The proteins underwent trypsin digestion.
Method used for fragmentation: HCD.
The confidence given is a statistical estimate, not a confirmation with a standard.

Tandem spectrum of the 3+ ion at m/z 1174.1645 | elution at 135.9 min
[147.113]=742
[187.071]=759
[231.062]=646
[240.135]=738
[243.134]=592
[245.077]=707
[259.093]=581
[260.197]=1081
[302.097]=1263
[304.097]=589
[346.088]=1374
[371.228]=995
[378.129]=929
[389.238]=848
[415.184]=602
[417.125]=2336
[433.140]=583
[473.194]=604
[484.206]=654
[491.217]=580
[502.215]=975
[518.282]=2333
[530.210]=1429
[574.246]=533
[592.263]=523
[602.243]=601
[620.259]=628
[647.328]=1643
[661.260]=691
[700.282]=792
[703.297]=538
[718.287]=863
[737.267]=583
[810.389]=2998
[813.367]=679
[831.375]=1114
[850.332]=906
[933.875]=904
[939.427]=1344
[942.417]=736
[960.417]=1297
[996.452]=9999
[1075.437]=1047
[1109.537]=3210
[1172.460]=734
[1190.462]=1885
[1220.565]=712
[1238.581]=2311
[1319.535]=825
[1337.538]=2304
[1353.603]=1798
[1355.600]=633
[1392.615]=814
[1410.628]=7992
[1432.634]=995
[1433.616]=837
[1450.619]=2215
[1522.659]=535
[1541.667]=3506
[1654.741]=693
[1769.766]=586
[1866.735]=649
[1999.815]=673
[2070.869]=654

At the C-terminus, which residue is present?
K = lysine.

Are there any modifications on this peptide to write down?
No, none.

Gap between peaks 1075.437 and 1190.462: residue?
The two peaks differ by 115.025; this matches aspartate (D), residue mass 115.027.

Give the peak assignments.
996.45: y8, 1410.63: y12, 1541.67: y13, 1109.54: y9, 810.39: y6, 417.13: internal ADDD, 518.28: y4, 1238.58: y10, 1337.54: b11, 1450.62: b12, 1190.46: b10, 1353.60: y11, 647.33: y5, 346.09: internal DDD, 939.43: y7, 960.42: b8, 302.10: internal ADD, 831.38: b7, 260.20: y2, 1075.44: b9, 371.23: y3-H2O, 502.22: b4, 378.13: internal DDF, 933.88: b16²⁺, 718.29: b6, 389.24: y3, 1319.54: b11-H2O, 1392.62: y12-H2O, 700.28: b6-H2O, 187.07: internal AD, 147.11: y1, 240.14: b2-H2O, 942.42: b8-H2O, 1172.46: b10-H2O, 1220.57: y10-H2O, 245.08: internal DE, 1654.74: y14, 813.37: b7-H2O, 1999.82: y17, 484.21: b4-H2O, 2070.87: y18, 1866.74: b16, 231.06: internal DD, 415.18: internal IADD, 243.13: internal EL, 304.10: internal MGD, 1769.77: y15, 433.14: internal MGDE, 259.09: internal EE, 491.22: internal DDFI

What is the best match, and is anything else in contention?
EKDESELEDDFIADDDLMGDEIGEYEEELK
Conf.: very strong, 99%
Lower-ranked matches: -

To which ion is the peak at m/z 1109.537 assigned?
Peak m/z 1109.537 -> y9: the last 9 residues (IGEYEEELK), charge 1+.